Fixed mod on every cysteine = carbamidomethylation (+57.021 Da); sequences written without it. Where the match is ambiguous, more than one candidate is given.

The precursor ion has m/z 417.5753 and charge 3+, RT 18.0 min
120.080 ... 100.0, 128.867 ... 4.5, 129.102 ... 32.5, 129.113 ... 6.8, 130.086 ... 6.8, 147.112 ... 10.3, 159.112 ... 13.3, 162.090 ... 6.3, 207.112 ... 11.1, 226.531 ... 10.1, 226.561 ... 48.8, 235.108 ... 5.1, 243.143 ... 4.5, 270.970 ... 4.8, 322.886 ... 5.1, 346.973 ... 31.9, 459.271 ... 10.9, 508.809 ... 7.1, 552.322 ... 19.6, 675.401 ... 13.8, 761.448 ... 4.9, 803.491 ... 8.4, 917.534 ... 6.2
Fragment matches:
120.080  F immonium
129.102  y1-H2O
130.086  y1-NH3
147.112  y1
207.112  a2
235.108  b2
243.143  int NK
459.271  y8²⁺
508.809  y9²⁺
552.322  y10²⁺
675.401  y6
803.491  y7
917.534  y8
Match: FSVNKSEIAKK
Reliability: 99%
Molecular formula: C56H95N15O17
Mass error: +0.8 ppm
Share of listed intensity explained: 63%
Protein match: Beta sliding clamp (SAMN02745226_01114, A0A1M7SPJ5)
Order taken from the database: S6-K10

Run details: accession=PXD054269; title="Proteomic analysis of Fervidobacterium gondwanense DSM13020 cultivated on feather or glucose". organism=Fervidobacterium gondwanense DSM 13020. Conditions of this sample: strain: DSM 13020; genome: CP126501. Digestion was done with trypsin. The mass spectrometer used for acquisition was Orbitrap Exploris 480.